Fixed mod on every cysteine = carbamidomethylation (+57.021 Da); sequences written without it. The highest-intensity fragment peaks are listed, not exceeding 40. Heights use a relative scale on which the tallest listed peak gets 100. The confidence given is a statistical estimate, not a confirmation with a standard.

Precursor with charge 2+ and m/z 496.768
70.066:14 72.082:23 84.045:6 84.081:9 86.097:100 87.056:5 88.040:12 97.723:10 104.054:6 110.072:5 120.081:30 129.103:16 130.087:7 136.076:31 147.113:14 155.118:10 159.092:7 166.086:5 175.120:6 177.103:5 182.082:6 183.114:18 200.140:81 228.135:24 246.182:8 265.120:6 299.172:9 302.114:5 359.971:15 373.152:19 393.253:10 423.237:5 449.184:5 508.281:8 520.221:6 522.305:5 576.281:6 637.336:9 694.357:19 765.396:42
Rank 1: NLAWDFVK - 0.99
Mods: none
Monoisotopic mass: 991.5127 Da
Matched intensity: 73%
Protein match: Aminopeptidase (NEMVEDRAFT_v1g102784, A7S394)
Location: 780-787
Order not fixed by the main ion series: N1-L2
What each peak is:
70.066 14 none
72.082 23 immonium V
84.045 6 none
84.081 9 immonium K-17
86.097 100 immonium L/I
87.056 5 a1
88.040 12 immonium D
97.723 10 none
104.054 6 none
110.072 5 none
120.081 30 immonium F
129.103 16 y1-18
130.087 7 y1-17
136.076 31 none
147.113 14 y1
155.118 10 none
159.092 7 immonium W
166.086 5 none
175.120 6 none
177.103 5 none
182.082 6 none
183.114 18 none
200.140 81 a2
228.135 24 b2
246.182 8 y2
265.120 6 none
299.172 9 b3
302.114 5 internal WD
359.971 15 none
373.152 19 internal AWD
393.253 10 y3
423.237 5 none
449.184 5 internal WDF
508.281 8 y4
520.221 6 internal AWDF
522.305 5 none
576.281 6 none
637.336 9 none
694.357 19 y5
765.396 42 y6

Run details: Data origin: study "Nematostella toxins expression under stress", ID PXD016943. The specimen is from Nematostella vectensis. Conditions of this sample: material: whole polyps (3 females pooled); strain: North Carolina population; treatment: control (20 °C, normal conditions). The peptides result from digestion with trypsin. Note that the data were acquired on Q Exactive with HCD fragmentation.